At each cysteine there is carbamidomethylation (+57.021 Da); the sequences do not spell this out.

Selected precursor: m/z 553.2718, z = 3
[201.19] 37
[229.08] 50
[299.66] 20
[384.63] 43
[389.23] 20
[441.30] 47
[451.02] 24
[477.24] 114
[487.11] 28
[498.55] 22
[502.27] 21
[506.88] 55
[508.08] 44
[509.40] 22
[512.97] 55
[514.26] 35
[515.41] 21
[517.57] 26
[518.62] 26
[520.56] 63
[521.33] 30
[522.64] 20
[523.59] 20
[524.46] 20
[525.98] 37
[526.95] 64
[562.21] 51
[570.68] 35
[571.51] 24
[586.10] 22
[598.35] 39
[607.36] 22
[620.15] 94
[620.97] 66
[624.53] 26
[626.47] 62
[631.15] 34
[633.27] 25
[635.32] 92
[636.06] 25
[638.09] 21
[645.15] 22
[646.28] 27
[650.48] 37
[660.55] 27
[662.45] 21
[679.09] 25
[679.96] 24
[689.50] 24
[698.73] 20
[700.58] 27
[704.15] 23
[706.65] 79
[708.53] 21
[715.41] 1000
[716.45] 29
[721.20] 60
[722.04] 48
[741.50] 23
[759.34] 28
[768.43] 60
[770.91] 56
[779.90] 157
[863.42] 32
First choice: VECEQMLGIHSQVK
Probability correct: 0.99
Mods: only the fixed ones; Elemental formula: C69H116N20O23S2; Intensity explained: 43%; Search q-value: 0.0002
Identified fragments:
[201.19] 37 "none"
[229.08] 50 "none"
[299.66] 20 "none"
[384.63] 43 "none"
[389.23] 20 "b(3)"
[441.30] 47 "none"
[451.02] 24 "none"
[477.24] 114 "y(12)^3"
[487.11] 28 "none"
[498.55] 22 "none"
[502.27] 21 "none"
[506.88] 55 "none"
[508.08] 44 "none"
[509.40] 22 "none"
[512.97] 55 "none"
[514.26] 35 "none"
[515.41] 21 "none"
[517.57] 26 "none"
[518.62] 26 "none"
[520.56] 63 "none"
[521.33] 30 "none"
[522.64] 20 "none"
[523.59] 20 "none"
[524.46] 20 "none"
[525.98] 37 "none"
[526.95] 64 "none"
[562.21] 51 "none"
[570.68] 35 "none"
[571.51] 24 "none"
[586.10] 22 "none"
[598.35] 39 "y(5)"
[607.36] 22 "none"
[620.15] 94 "none"
[620.97] 66 "none"
[624.53] 26 "none"
[626.47] 62 "none"
[631.15] 34 "none"
[633.27] 25 "none"
[635.32] 92 "y(11)^2"
[636.06] 25 "none"
[638.09] 21 "none"
[645.15] 22 "none"
[646.28] 27 "b(5)"
[650.48] 37 "none"
[660.55] 27 "none"
[662.45] 21 "none"
[679.09] 25 "none"
[679.96] 24 "none"
[689.50] 24 "none"
[698.73] 20 "none"
[700.58] 27 "none"
[704.15] 23 "none"
[706.65] 79 "none"
[708.53] 21 "none"
[715.41] 1000 "y(12)^2"
[716.45] 29 "none"
[721.20] 60 "none"
[722.04] 48 "none"
[741.50] 23 "none"
[759.34] 28 "none"
[768.43] 60 "y(7)"
[770.91] 56 "none"
[779.90] 157 "y(13)^2"
[863.42] 32 "none"

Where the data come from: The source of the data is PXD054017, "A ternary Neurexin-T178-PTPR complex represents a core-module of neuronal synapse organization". The study covers Mus musculus and Rattus norvegicus. Sample details: material: brain membrane fraction; treatment: affinity purification with anti-NRX3; method: Orbitrap Elite, CID top10. Proteins were proteolysed with trypsin. The fragment scans are low resolution (about ±0.5 m/z).